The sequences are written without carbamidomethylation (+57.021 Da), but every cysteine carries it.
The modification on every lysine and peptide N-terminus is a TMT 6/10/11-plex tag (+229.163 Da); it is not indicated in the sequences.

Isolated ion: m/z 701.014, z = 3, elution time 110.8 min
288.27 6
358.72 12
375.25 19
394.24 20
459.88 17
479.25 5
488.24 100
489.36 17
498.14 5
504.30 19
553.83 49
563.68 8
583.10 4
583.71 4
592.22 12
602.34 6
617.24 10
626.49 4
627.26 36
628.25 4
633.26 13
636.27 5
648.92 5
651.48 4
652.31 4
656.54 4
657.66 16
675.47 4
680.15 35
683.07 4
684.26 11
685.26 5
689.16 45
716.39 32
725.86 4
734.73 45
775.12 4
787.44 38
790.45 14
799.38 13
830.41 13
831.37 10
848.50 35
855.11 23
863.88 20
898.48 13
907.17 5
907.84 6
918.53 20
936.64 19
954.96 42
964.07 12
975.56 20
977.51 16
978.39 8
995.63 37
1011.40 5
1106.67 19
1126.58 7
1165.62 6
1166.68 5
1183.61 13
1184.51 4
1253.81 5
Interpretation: TTGAGVAMGMFNTEESIR - 99%
Modified residues: only the fixed ones
Formula: C85[13C]4H146N23[15N]O30S2
Calculated mass: 2100.0183 Da
Intensity explained: 79%
From protein: Isocitrate dehydrogenase [NADP] (PAPYR_1538, A0ABQ8USP9)
Protein positions: 174-191
Neutral mass: 2100.020 Da
Ions assigned: 288.27 = y2, 358.72 = b6^2 or y6-H2O^2, 375.25 = y3, 394.24 = b7^2, 459.88 = b8^2, 488.24 = b9^2, 504.30 = y4, 553.83 = b10^2, 563.68 = y9^2, 592.22 = y10^2, 627.26 = b11^2, 633.26 = y5, 648.92 = y11-H2O^2, 657.66 = y11^2, 675.47 = b12-H2O^2, 684.26 = b12^2 or y12-H2O^2, 716.39 = b6, 725.86 = b13-H2O^2, 734.73 = b13^2, 787.44 = b7, 790.45 = b14-H2O^2, 799.38 = b14^2, 830.41 = y7-H2O, 848.50 = y7, 855.11 = b15-H2O^2, 863.88 = b15^2, 898.48 = b16-H2O^2, 918.53 = b8, 954.96 = b17-H2O^2, 964.07 = b17^2, 975.56 = b9, 977.51 = y8-H2O, 978.39 = y8-H2O isotope, 995.63 = y8, 1106.67 = b10, 1126.58 = y9, 1165.62 = y10-H2O, 1166.68 = y10-H2O isotope, 1183.61 = y10, 1184.51 = y10 isotope, 1253.81 = b11

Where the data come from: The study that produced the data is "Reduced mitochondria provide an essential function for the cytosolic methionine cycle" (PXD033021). The analysed material came from Paratrimastix pyriformis. Conditions of this sample: material: cells; tmt channels: differential centrifugation subcellular fractions (LOPIT). Digestion: trypsin. MS/MS on Orbitrap Fusion, fragmentation by CID. Low-resolution MS/MS; allow 0.5 m/z on fragment masses.